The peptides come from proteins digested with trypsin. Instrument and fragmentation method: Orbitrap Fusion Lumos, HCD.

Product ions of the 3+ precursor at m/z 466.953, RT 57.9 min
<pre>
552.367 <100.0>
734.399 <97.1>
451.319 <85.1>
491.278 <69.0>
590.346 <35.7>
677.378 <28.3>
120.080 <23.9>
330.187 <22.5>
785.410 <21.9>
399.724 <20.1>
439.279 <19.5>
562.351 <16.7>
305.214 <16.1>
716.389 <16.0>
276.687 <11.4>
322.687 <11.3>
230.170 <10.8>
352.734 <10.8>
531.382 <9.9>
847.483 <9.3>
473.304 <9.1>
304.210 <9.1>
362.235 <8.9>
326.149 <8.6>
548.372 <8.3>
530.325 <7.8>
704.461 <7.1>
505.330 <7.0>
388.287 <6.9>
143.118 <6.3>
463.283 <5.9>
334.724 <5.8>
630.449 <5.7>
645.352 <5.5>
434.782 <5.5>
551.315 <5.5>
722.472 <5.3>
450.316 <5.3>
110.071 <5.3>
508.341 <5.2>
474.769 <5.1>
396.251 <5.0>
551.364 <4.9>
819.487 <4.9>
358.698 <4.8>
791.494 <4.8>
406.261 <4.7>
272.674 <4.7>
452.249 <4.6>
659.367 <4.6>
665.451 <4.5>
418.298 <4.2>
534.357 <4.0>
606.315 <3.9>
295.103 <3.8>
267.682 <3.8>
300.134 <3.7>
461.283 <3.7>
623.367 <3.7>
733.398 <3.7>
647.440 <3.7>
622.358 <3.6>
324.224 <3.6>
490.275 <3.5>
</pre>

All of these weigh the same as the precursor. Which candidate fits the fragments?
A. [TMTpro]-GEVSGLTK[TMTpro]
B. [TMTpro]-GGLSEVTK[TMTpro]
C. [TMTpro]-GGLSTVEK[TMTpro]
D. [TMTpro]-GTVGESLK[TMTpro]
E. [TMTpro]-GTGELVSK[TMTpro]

A fits best.

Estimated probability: 0.99
Explained peaks: 451.319 -> y1; 552.367 -> y2; 276.687 -> y2++; 665.451 -> y3; 722.472 -> y4; 362.235 -> b1; 491.278 -> b2; 590.346 -> b3; 677.378 -> b4; 734.399 -> b5; 847.483 -> b6; 534.357 -> y2-H2O; 267.682 -> y2-H2O++; 647.440 -> y3-H2O; 324.224 -> y3-H2O++; 704.461 -> y4-H2O; 352.734 -> y4-H2O++; 791.494 -> y5-H2O; 396.251 -> y5-H2O++; 659.367 -> b4-H2O; 716.389 -> b5-H2O; 463.283 -> a2; 562.351 -> a3; 819.487 -> a6; 305.214 -> whole tag